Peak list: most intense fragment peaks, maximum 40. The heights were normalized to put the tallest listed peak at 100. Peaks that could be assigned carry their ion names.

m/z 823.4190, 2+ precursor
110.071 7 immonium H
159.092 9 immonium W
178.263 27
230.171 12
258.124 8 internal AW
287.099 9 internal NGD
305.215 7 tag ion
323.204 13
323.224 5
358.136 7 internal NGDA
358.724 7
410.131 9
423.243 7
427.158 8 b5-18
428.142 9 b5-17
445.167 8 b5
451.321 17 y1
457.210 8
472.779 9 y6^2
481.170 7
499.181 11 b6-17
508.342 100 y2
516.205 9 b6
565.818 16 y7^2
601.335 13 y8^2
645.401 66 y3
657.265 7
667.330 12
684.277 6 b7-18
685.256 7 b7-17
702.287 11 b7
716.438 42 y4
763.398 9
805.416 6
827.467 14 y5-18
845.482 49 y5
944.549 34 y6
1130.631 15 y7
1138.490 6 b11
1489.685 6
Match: ASNGDAWVEAHGK[TMTpro], 99%
Mods: a TMTpro tag on K13; Monoisotopic mass: 1644.8181 Da; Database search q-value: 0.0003; Source protein: Stress-70 protein, mitochondrial (Hspa9, P38647); Protein positions: 147-159; Protein's organism: Mus musculus; Observed mass: 1644.823 Da; Order not shown by the fragments: A1-D5

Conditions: Species: Mus musculus. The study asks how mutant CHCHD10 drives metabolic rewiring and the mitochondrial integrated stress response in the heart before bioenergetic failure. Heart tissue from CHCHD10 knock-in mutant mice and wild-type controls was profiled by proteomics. Heart tissue was minced, homogenized and lysed in 9 M urea, 50 mM Tris pH 8 with phosphatase and protease inhibitors. LC-MS/MS was run on an Orbitrap Fusion Lumos. The sample: material: heart. Peptides were generated by digestion with trypsin. Fragmentation by HCD; spectra measured on Orbitrap Fusion Lumos.